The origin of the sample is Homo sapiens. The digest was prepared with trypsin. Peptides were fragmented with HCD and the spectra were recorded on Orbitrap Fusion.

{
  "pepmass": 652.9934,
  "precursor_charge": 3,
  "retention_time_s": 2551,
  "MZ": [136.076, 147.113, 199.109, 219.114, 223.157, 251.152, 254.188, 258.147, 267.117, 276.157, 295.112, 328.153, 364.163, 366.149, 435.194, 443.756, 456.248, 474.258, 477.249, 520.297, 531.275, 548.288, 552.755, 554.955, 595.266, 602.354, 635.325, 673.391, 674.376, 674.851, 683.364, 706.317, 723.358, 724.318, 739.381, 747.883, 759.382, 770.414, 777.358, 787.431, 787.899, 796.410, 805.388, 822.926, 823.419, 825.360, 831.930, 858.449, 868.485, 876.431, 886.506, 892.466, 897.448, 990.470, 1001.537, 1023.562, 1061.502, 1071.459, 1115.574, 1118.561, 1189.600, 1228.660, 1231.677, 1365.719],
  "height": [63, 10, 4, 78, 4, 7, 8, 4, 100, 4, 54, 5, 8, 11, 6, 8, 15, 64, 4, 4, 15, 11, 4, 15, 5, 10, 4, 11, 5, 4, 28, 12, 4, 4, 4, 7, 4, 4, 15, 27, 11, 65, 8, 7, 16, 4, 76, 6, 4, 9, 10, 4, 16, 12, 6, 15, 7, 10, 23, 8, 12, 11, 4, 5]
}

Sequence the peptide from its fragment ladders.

For precursor m/z 652.9934 and charge 3+: neutral mass 1955.958 Da.

The y series is read from the C-terminus and starts from water plus a proton (19.018):
y1 147.113: +128.095 = K
y2 276.157: +129.044 = E
y4 474.258: +198.101 = possibly P + T (order not shown)
y5 602.354: +128.096 = K
y6 673.391: +71.037 = A
y7 787.431: +114.040 = N
y8 886.506: +99.075 = V
y9 1001.537: +115.031 = D
y10 1115.574: +114.037 = N
y11 1228.660: +113.086 = L/I
y12 1365.719: +137.059 = H
MH+ - last y ion: 591.25 = a gap of unknown composition

b series | from N-terminus | start H+ (1.007):
b2 295.112: +294.105 = possibly F + M(+15.99), or M + Y (order not shown)
b3 366.149: +71.037 = A
b 1071.459: +705.310 = a gap of unknown composition

From b 366.149, y 1365.719 and the neutral mass: 226.10 = possibly E + P (order not shown)

So far the sequence reads [gap 294.105]A[gap 226.10]HLNDVNAK[gap 198.101]EK, with masses in place of the unread parts. L stands for leucine or isoleucine, which have the same mass.

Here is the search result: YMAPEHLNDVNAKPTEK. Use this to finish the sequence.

294.105 = YM (calculated 294.104)
226.10 = PE (calculated 226.095)
198.101 = PT (calculated 198.100)
Peptide mass: 1955.941 Da (calculated).

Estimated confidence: 0.99
Peaks accounted for: y1 = 147.113 | y2 = 276.157 | y4 = 474.258 | y5 = 602.354 | y6 = 673.391 | y7 = 787.431 | y8 = 886.506 | y8^2 = 443.756 | y9 = 1001.537 | y10 = 1115.574 | y11 = 1228.660 | y12 = 1365.719 | y12^2 = 683.364 | y13^2 = 747.883 | y14^2 = 796.410 | y14^3 = 531.275 | y15^2 = 831.930 | y15^3 = 554.955 | y16^2 = 897.448 | b2 = 295.112 | b3 = 366.149 | b9 = 1071.459 | y2-H2O = 258.147 | y4-H2O = 456.248 | y7-NH3 = 770.414 | y8-H2O = 868.485 | y12-NH3^2 = 674.851 | y14-NH3^2 = 787.899 | y15-H2O^2 = 822.926 | y15-NH3^2 = 823.419 | a2 = 267.117 | internal PT = 199.109 | internal HL-CO = 223.157 | internal HL = 251.152 | internal PTE = 328.153 | internal PEH = 364.163 | internal PEHL = 477.249 | internal PEHLND = 706.317 | imm(Y) = 136.076